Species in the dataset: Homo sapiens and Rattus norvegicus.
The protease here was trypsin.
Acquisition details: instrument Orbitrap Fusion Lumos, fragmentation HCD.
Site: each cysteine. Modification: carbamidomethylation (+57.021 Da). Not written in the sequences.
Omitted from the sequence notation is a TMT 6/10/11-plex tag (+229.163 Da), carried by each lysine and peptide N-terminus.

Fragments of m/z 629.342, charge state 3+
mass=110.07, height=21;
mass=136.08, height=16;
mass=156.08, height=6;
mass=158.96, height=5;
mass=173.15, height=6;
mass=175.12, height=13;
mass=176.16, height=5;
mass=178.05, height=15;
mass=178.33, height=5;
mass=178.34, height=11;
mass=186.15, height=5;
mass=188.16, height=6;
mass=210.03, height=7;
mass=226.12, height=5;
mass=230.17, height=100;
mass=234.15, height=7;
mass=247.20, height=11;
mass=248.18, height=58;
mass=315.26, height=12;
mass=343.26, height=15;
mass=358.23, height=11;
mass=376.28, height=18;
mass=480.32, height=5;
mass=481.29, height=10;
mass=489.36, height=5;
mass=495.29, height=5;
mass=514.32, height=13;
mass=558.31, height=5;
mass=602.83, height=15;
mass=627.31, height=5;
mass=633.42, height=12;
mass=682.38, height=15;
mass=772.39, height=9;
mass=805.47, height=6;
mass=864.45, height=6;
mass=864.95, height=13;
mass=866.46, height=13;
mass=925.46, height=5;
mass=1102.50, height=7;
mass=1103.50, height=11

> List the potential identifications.
LHSDQDRGDGSLK, probability 0.99

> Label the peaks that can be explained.
110.07 [H immonium]; 230.17 [cleaved tag]; 315.26 [a1]; 343.26 [b1]; 376.28 [y1]; 480.32 [b2]; 481.29 [y7^2]; 489.36 [y2]; 602.83 [y9^2]; 627.31 [b9^2]; 633.42 [y4]; 682.38 [b4]; 772.39 [y12^2]; 805.47 [y6]; 925.46 [b6]

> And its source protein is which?
Cadherin-6 (CDH6, P55285, Homo sapiens), residues 77 to 89 (shared; other genes: 1).

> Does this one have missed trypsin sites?
1, namely after R7.

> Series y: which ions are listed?
y1, y2, y4, y6, y7, y9 and y12.